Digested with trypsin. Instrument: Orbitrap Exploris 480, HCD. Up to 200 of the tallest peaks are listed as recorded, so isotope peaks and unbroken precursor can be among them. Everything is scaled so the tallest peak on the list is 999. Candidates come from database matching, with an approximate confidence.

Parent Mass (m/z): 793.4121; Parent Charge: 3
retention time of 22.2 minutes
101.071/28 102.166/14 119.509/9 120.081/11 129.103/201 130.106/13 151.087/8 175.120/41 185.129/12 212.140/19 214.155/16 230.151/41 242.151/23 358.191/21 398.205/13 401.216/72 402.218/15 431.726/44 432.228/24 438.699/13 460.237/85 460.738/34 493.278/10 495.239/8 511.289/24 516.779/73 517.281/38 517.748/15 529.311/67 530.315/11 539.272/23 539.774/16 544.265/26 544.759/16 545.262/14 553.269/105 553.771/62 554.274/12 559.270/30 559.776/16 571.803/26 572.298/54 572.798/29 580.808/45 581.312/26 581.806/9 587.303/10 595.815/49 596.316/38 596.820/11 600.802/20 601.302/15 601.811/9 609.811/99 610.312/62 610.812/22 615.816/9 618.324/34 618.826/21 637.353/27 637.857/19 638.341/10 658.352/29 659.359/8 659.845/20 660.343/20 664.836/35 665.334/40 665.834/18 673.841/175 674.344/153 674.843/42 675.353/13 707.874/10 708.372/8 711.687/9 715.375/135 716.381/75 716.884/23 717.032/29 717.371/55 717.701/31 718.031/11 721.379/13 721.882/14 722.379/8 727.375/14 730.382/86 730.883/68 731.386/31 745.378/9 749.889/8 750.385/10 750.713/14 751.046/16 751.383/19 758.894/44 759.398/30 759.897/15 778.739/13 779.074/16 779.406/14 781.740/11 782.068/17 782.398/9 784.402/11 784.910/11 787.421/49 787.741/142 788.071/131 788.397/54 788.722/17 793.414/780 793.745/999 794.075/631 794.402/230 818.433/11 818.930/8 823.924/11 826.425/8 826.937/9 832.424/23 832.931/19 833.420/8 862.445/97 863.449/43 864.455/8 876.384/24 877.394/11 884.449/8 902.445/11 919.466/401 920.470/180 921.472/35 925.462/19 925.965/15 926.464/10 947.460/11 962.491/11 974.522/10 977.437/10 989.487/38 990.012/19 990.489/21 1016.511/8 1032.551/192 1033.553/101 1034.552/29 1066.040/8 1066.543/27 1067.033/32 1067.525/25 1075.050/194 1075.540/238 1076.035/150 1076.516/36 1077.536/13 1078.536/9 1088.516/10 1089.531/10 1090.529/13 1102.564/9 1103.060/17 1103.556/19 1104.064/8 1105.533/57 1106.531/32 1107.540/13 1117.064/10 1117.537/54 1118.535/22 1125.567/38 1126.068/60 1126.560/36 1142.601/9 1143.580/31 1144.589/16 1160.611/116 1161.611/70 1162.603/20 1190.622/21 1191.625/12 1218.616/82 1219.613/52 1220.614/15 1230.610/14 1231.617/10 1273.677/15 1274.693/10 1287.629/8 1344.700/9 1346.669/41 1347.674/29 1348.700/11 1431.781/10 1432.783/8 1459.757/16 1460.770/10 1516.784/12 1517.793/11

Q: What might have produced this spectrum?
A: KTPERDGYSAIQLGFGEKPER
Probability correct: 0.99
Lower-ranked matches: nothing close

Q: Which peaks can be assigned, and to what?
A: 101.071 (imm Q), 120.081 (imm F), 175.120 (y1), 185.129 (internal AI), 212.140 (b2-H2O), 214.155 (internal IQ-CO), 230.151 (b2), 242.151 (internal IQ), 358.191 (y6++), 401.216 (y3), 402.218 (y3 13C), 431.726 (y7++), 432.228 (y7++ 13C), 460.237 (y8++), 460.738 (y8++ 13C), 516.779 (y9++), 517.281 (y9++ 13C), 517.748 (b9++), 529.311 (y4), 530.315 (y4 13C), 544.265 (b10-H2O++), 544.759 (b10-NH3++), 545.262 (b10-NH3++ 13C), 553.269 (b10++), 553.771 (b10++ 13C), 554.274 (b10++ 13C2), 571.803 (y10-H2O++), 572.298 (y10-NH3++), 572.798 (y10-NH3++ 13C), 580.808 (y10++), 581.312 (y10++ 13C), 600.802 (b11-H2O++), 601.302 (b11-H2O++ 13C), 609.811 (b11++), 610.312 (b11++ 13C), 610.812 (b11++ 13C2), 637.353 (y11++), 637.857 (y11++ 13C), 658.352 (y5), 659.359 (y5 13C), 664.836 (b12-H2O++), 665.334 (b12-NH3++), 665.834 (b12-NH3++ 13C), 673.841 (b12++), 674.344 (b12++ 13C), 674.843 (b12++ 13C2), 707.874 (y13-NH3++), 708.372 (y13-NH3++ 13C), 715.375 (y6), 716.381 (y6 13C), 717.032 (y19+++), 717.371 (y19+++ 13C), 717.701 (y19+++ 13C2), 718.031 (y19+++ 13C3), 721.379 (b13-H2O++), 721.882 (b13-H2O++ 13C), 722.379 (b13-H2O++ 13C2), 727.375 (b6), 730.382 (b13++), 730.883 (b13++ 13C), 731.386 (b13++ 13C2), 749.889 (b14-H2O++), 750.385 (b14-NH3++), 750.713 (y20+++), 751.046 (y20+++ 13C), 751.383 (y20+++ 13C2), 758.894 (b14++), 759.398 (b14++ 13C), 759.897 (b14++ 13C2), 784.402 (b7), 787.741 (precursor-NH3+++), 788.071 (precursor-NH3+++ 13C), 793.414 (precursor+++), 793.745 (precursor+++ 13C), 794.075 (precursor+++ 13C2), 826.425 (y15++), 832.424 (b15++), 832.931 (b15++ 13C), 862.445 (y7), 863.449 (y7 13C), 864.455 (y7 13C2), 902.445 (y8-NH3), 919.466 (y8), 920.470 (y8 13C), 921.472 (y8 13C2), 925.462 (b17++), 925.965 (b17++ 13C), 926.464 (b17++ 13C2), 947.460 (b8), 1032.551 (y9), 1033.553 (y9 13C), 1034.552 (y9 13C2), 1066.040 (y19-H2O++), 1075.050 (y19++), 1077.536 (a10), 1078.536 (a10 13C), 1102.564 (b20++), 1103.060 (b20++ 13C), 1103.556 (b20++ 13C2), 1104.064 (b20++ 13C3), 1105.533 (b10), 1106.531 (b10 13C), 1107.540 (b10 13C2), 1125.567 (y20++), 1126.068 (y20++ 13C), 1126.560 (y20++ 13C2), 1142.601 (y10-H2O), 1143.580 (y10-NH3), 1144.589 (y10-NH3 13C), 1160.611 (y10), 1161.611 (y10 13C), 1190.622 (a11), 1191.625 (a11 13C), 1218.616 (b11), 1219.613 (b11 13C), 1220.614 (b11 13C2), 1346.669 (b12), 1347.674 (b12 13C), 1459.757 (b13), 1460.770 (b13 13C), 1516.784 (b14), 1517.793 (b14 13C)